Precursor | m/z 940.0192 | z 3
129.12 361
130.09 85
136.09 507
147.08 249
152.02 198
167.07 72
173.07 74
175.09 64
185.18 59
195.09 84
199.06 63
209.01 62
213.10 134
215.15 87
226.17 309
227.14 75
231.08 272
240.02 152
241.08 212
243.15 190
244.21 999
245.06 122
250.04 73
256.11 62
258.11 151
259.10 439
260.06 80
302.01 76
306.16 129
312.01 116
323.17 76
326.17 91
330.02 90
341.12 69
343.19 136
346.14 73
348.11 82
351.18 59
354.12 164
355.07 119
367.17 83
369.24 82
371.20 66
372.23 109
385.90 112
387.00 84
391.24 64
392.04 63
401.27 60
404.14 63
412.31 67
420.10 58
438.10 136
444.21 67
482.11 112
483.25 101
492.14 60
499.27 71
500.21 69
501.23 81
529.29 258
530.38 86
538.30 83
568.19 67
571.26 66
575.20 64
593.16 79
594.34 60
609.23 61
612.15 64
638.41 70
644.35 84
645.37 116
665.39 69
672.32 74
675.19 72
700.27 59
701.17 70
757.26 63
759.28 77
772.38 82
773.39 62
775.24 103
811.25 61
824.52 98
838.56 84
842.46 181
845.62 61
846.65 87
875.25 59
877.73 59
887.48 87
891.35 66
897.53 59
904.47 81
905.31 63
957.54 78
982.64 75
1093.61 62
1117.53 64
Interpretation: EELEQQT(ph)DGDCDEEDDDKDGEVPK
Posterior probability: 99%
Modified residues: phosphorylation on T7; Formula: C107H165N28O57PS; Calculated monoisotopic mass: 2817.0332 Da; Error: +0.9 ppm; Taxon: Mus musculus; Observed mass: 2817.036 Da; Residues the ladder does not order: T7-E14, G20-E21
Identified fragments: 129.12 -> y1-H2O; 147.08 -> y1; 226.17 -> y2-H2O; 231.08 -> a2; 241.08 -> b2-H2O; 244.21 -> y2; 259.10 -> b2; 326.17 -> y3-NH3; 343.19 -> y3; 354.12 -> b3-H2O; 372.23 -> b3; 444.21 -> y8 2+; 501.23 -> b4; 529.29 -> y5; 530.38 -> y5 iso1; 644.35 -> y6; 757.26 -> b6; 772.38 -> y7; 842.46 -> b14-H2O 2+; 887.48 -> y8; 1117.53 -> y10

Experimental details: This one is from Mus musculus. Instrument: Orbitrap Fusion Lumos. Low-resolution MS/MS; allow 0.5 m/z on fragment masses.